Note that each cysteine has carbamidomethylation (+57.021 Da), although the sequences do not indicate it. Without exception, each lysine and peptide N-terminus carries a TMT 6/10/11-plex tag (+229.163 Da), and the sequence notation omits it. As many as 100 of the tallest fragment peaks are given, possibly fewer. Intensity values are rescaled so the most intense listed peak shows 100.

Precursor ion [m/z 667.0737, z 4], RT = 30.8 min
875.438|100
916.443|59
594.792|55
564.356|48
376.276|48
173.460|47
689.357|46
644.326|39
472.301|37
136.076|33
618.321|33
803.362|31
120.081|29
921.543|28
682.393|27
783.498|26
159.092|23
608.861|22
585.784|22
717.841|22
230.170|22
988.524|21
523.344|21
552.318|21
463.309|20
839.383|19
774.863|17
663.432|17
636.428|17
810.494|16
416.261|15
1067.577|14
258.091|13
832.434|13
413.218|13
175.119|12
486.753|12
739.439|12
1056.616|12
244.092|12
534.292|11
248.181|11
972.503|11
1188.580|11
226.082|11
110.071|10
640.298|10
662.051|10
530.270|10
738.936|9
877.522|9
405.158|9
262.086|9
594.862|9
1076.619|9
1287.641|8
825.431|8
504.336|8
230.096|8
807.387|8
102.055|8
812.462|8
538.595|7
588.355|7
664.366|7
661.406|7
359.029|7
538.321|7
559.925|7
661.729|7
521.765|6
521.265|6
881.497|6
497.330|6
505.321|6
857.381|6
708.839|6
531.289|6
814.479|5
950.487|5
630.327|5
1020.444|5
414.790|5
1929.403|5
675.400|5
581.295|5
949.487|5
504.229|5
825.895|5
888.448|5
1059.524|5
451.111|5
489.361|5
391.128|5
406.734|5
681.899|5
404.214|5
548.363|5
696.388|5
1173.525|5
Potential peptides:
#1 ELHSEFSEVM[Oxidation]NEIWASDQIR | 99%
Mods: oxidation on M10
Chemical formula: C113[13C]4H178N29[15N]O39S
Calculated monoisotopic mass: 2664.2693 Da
Mass error: -1.3 ppm
Bonds covered: 16 of 19
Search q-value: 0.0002
Protein: Trifunctional enzyme subunit alpha, mitochondrial (HADHA, P40939)
Position in protein: 67-86
Species: Homo sapiens
Measured neutral mass: 2664.266 Da
Stretches of unproven order: E1-L2, H3-S4, Q18-I19
Fragment matches: y7 (875.438), b8^2+ (594.792), y6 (689.357), b9^2+ (644.326), b2 (472.301), y5 (618.321), F immonium (120.081), W immonium (159.092), b8-H2O^2+ (585.784), b10^2+ (717.841), tag ion (230.170), y8 (988.524), b12^2+ (839.383), b11^2+ (774.863), y3 (416.261), b5^2+ (413.218), y1 (175.119), b6^2+ (486.753), int NE (244.092), b6 (972.503), b8 (1188.580), int NE-H2O (226.082), H immonium (110.071), b7^2+ (530.270), int M[Oxidation]N (262.086), b9 (1287.641), b5 (825.431), E immonium (102.055), b7-H2O^2+ 13C (521.765), b7-H2O^2+ (521.265), b10-H2O^2+ (708.839), y4 (531.289), y17-NH3^2+ (1020.444), b7 (1059.524), int M[Oxidation]NE (391.128), b5-H2O^2+ (404.214), b4 (696.388)

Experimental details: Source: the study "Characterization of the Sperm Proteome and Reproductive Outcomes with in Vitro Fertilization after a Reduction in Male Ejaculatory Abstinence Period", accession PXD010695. The material is from Homo sapiens. The digest was prepared with trypsin. Acquired on Orbitrap Fusion with HCD.